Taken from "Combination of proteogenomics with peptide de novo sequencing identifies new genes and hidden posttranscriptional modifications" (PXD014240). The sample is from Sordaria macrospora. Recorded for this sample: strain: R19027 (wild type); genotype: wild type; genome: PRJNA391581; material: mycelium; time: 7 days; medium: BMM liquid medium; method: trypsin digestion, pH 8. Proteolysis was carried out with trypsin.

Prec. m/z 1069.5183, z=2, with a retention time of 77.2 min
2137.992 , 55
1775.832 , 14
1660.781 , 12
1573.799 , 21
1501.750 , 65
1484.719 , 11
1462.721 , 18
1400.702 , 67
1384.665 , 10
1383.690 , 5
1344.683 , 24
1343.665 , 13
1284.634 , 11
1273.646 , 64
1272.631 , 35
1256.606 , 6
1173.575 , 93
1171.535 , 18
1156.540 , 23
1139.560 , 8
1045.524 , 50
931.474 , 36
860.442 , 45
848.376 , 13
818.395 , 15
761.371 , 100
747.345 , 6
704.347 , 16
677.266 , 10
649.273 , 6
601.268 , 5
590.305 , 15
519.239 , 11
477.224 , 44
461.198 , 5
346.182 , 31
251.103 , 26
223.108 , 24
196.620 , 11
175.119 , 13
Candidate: SYIDSATGAVQNAVGNIMGNR 99%
Formula: C88H144N28O32S | Calculated monoisotopic mass: 2137.0222 Da | Mass error: -0.1 ppm | Matched intensity: 71% | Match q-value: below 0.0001 | Source protein: CsbD-like domain-containing protein (SMACR_07519, A0A8S8ZYG0) | Protein positions: 11-31 | Species: Sordaria macrospora | Measured neutral mass: 2137.022 Da
Peak identities:
2137.992 , 55 none
1775.832 , 14 b_18-NH3+
1660.781 , 12 none
1573.799 , 21 none
1501.750 , 65 y_15+
1484.719 , 11 y_15-NH3+
1462.721 , 18 none
1400.702 , 67 y_14+
1384.665 , 10 none
1383.690 , 5 y_14-NH3+
1344.683 , 24 none
1343.665 , 13 y_13+
1284.634 , 11 none
1273.646 , 64 none
1272.631 , 35 y_12+
1256.606 , 6 none
1173.575 , 93 y_11+
1171.535 , 18 none
1156.540 , 23 y_11-NH3+
1139.560 , 8 none
1045.524 , 50 y_10+
931.474 , 36 y_9+
860.442 , 45 y_8+
848.376 , 13 b_9-H2O+
818.395 , 15 none
761.371 , 100 y_7+
747.345 , 6 none
704.347 , 16 y_6+
677.266 , 10 none
649.273 , 6 none
601.268 , 5 none
590.305 , 15 y_5+
519.239 , 11 none
477.224 , 44 y_4+
461.198 , 5 b_4-H2O+
346.182 , 31 y_3+
251.103 , 26 b_2+
223.108 , 24 a_2+
196.620 , 11 none
175.119 , 13 y_1+